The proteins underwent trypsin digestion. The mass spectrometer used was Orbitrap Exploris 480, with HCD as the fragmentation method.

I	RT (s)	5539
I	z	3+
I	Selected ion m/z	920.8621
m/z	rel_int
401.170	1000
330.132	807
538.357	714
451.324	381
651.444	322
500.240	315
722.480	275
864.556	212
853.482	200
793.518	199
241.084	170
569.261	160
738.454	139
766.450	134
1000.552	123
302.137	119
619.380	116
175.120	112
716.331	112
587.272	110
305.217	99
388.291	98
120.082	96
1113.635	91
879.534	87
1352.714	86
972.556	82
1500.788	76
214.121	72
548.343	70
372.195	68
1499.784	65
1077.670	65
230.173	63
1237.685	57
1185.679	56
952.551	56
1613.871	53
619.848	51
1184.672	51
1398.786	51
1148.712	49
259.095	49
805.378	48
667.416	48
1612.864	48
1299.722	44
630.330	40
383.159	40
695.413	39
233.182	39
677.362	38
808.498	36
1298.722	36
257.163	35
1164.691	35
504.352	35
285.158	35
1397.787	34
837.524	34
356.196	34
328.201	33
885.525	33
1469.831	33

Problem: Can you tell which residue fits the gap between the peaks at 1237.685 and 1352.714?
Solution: The spacing comes out at 115.029. That corresponds to aspartate (D), residue mass 115.027.

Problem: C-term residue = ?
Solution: K = lysine.

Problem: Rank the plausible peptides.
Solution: [+42.0106]-TDAAVSFAK[+304.2071]DFLAGGVAAAISK[+304.2071] (confidence 99%)

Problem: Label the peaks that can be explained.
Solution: 451.324 y(1) | 538.357 y(2) | 651.444 y(3) | 722.480 y(4) | 793.518 y(5) | 864.556 y(6) | 1077.670 y(9) | 1148.712 y(10) | 259.095 b(2) | 330.132 b(3) | 401.170 b(4) | 500.240 b(5) | 587.272 b(6) | 805.378 b(8) | 1237.685 b(9) | 1352.714 b(10) | 1499.784 b(11) | 1612.864 b(12) | 241.084 b(2)-H2O | 383.159 b(4)-H2O | 569.261 b(6)-H2O | 716.331 b(7)-H2O | 302.137 a(3) | 214.121 internal GGV | 285.158 internal AGGV | 504.352 internal AK[+304.2071] | 548.343 internal K[+304.2071]D | 619.380 internal AK[+304.2071]D | 695.413 internal K[+304.2071]DF | 738.454 internal SFAK[+304.2071] | 766.450 internal FAK[+304.2071]D | 808.498 internal K[+304.2071]DFL | 120.082 immonium F | 305.217 intact tag | 1500.788 b(11) 13C | 1613.871 b(12) 13C

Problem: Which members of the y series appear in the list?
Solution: y1, y2, y3, y4, y5, y6, y9 and y10.